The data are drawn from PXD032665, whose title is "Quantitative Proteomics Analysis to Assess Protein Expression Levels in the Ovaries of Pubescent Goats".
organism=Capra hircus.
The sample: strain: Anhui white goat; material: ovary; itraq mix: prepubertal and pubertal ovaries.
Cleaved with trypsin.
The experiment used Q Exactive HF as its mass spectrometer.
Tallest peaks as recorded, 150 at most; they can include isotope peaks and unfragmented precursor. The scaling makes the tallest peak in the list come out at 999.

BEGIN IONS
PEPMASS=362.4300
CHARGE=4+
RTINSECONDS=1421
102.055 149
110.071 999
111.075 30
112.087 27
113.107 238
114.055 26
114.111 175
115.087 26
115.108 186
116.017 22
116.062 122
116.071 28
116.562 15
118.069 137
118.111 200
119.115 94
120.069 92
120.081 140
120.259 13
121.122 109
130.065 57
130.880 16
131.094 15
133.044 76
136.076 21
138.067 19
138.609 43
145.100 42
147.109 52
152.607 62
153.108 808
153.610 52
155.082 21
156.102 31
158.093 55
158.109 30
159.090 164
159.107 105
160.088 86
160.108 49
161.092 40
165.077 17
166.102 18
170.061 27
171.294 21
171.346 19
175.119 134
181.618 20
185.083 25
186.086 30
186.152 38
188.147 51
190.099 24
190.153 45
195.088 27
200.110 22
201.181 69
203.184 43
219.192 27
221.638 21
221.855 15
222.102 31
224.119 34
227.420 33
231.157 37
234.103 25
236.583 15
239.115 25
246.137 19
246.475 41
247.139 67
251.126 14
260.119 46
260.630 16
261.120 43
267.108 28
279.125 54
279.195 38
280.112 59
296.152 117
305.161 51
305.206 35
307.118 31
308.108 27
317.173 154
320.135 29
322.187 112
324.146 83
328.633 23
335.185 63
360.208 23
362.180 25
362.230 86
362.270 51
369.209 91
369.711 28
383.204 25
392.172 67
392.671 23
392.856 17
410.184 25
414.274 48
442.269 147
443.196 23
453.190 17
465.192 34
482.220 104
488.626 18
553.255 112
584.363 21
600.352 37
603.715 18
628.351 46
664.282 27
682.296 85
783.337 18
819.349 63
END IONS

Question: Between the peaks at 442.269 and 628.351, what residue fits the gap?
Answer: They sit 186.082 apart, and that matches tryptophan (W) (residue mass 186.079).

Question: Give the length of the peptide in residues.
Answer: The peptide has 8 residues.

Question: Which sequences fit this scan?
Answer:
  [+304.2054]-HWHEAC[+57.0215]FR	0.99

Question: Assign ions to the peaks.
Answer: 110.071 H immonium, 113.107 reporter, 118.111 reporter, 115.108 reporter, 114.111 reporter, 159.090 W immonium, 102.055 E immonium, 442.269 b1, 175.119 y1, 553.255 y4, 322.187 y2, 121.122 reporter, 482.220 y3, 119.115 reporter, 682.296 y5, 133.044 C(cam) immonium, 819.349 y6, 158.093 y1-NH3, 305.161 y2-NH3, 414.274 a1, 628.351 b2, 600.352 a2, 465.192 y3-NH3, 111.075 H immonium 13C, 112.087 R-NH3 immonium, 664.282 y5-H2O, 410.184 y6 2+, 383.204 b3 2+, 221.638 b1 2+, 453.190 int. WHE